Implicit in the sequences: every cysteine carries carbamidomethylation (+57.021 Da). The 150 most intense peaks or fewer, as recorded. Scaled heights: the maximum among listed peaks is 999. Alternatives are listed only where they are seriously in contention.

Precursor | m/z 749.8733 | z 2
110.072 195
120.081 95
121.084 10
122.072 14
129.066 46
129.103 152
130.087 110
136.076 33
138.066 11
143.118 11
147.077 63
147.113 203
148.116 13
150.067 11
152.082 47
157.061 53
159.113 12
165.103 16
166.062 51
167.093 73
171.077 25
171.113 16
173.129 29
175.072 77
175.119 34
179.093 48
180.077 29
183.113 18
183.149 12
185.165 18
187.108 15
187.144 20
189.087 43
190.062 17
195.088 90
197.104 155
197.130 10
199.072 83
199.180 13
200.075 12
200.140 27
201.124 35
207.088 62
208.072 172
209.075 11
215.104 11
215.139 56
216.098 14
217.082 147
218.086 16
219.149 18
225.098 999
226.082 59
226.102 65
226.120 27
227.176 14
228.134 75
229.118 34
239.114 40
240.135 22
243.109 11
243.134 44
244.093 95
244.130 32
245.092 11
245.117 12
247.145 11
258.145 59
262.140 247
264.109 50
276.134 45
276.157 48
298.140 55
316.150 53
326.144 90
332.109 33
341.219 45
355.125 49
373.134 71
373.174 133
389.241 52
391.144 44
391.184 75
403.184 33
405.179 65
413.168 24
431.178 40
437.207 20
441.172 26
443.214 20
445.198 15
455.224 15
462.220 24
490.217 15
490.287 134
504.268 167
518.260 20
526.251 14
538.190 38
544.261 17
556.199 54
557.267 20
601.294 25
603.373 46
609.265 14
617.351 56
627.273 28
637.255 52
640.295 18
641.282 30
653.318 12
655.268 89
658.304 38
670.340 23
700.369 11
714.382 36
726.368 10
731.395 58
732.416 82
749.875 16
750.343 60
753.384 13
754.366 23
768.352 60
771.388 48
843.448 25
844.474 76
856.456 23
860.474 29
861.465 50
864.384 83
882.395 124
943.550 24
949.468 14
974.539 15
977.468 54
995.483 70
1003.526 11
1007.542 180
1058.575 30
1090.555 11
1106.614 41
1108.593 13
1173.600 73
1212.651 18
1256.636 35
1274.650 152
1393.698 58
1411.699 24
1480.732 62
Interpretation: SHTDDVLNILEDK 0.99
Modifications: none; Elemental formula: C63H103N17O25; Theoretical neutral mass: 1497.7311 Da; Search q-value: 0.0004; Protein: Uncharacterized protein LOC118274607 (LOC118274607, A0A9R0ENQ0); Location: 202-214; Order not shown by the fragments: none
Peak assignments: {"110.07": "immonium H", "129.10": "y1-H2O", "130.09": "y1-NH3", "147.11": "y1", "148.12": "y1 isotope", "187.11": "internal DV-CO", "189.09": "internal TD-CO", "197.10": "a2", "199.07": "internal TD-H2O", "199.18": "internal IL-CO", "200.08": "internal TD-H2O isotope", "200.14": "internal LN-CO", "207.09": "b2-H2O", "215.10": "internal DV", "215.14": "internal LE-CO", "217.08": "internal TD", "218.09": "internal TD isotope", "225.10": "b2", "226.10": "b2 isotope", "227.18": "internal IL", "228.13": "internal LN", "239.11": "internal HT", "243.13": "internal LE", "244.13": "y2-H2O", "262.14": "y2", "326.14": "b3", "332.11": "internal TDD", "341.22": "internal LNI", "373.17": "y3-H2O", "391.18": "y3", "431.18": "internal TDDV", "441.17": "b4", "443.21": "internal DDVL", "504.27": "y4", "538.19": "b5-H2O", "556.20": "b5", "617.35": "y5", "627.27": "a6", "637.26": "b6-H2O", "655.27": "b6", "731.40": "y6", "749.88": "precursor++", "768.35": "b7", "844.47": "y7", "864.38": "b8-H2O", "882.40": "b8", "943.55": "y8", "977.47": "b9-H2O", "995.48": "b9", "1058.58": "y9", "1090.56": "b10-H2O", "1173.60": "y10", "1256.64": "y11-H2O", "1274.65": "y11", "1393.70": "y12-H2O", "1411.70": "y12"}

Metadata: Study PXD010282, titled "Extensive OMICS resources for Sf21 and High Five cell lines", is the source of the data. Species in the dataset: Spodoptera frugiperda and Trichoplusia ni. Sample details: strain: Sf21; material: cells; extract: tryptic peptides, high pH reversed-phase prefractionated; method: MaxQuant Andromeda peak list, HCD FTMS. The proteins underwent trypsin digestion. Fragments with a clear isotope pattern were recalculated as singly charged ions.